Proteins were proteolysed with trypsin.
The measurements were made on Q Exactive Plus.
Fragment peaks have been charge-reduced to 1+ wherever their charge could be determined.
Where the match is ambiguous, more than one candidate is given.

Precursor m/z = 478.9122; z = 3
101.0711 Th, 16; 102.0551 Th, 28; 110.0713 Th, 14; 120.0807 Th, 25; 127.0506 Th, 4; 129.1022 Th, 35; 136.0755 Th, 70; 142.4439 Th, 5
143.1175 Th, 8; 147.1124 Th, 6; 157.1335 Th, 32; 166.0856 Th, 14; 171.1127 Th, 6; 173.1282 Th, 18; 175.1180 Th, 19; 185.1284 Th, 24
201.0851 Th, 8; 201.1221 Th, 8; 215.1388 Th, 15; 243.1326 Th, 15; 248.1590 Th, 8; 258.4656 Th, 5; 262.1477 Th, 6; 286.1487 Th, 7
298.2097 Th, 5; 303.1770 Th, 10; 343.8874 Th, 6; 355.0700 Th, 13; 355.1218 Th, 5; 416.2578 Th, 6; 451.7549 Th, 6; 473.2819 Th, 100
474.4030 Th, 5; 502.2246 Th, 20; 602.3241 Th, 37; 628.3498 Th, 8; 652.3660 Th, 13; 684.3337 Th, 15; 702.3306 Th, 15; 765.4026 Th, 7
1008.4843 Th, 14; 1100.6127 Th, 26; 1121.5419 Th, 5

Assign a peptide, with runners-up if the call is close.
ALLEAGDYEGLQR
How sure: 0.99
Also possible: none

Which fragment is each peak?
{"101.0711": "Imm-Q", "102.0551": "Imm-E", "136.0755": "Imm-Y", "143.1175": "GL-CO internal", "157.1335": "a2", "171.1127": "GL internal", "175.1180": "y1", "185.1284": "b2", "201.0851": "EA internal", "215.1388": "LE-CO internal", "243.1326": "LE internal", "286.1487": "y2-NH3", "298.2097": "b3", "303.1770": "y2", "416.2578": "y3", "473.2819": "y4", "602.3241": "y5", "765.4026": "y6", "1008.4843": "y9"}

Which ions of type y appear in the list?
y1, y2, y3, y4, y5, y6 and y9.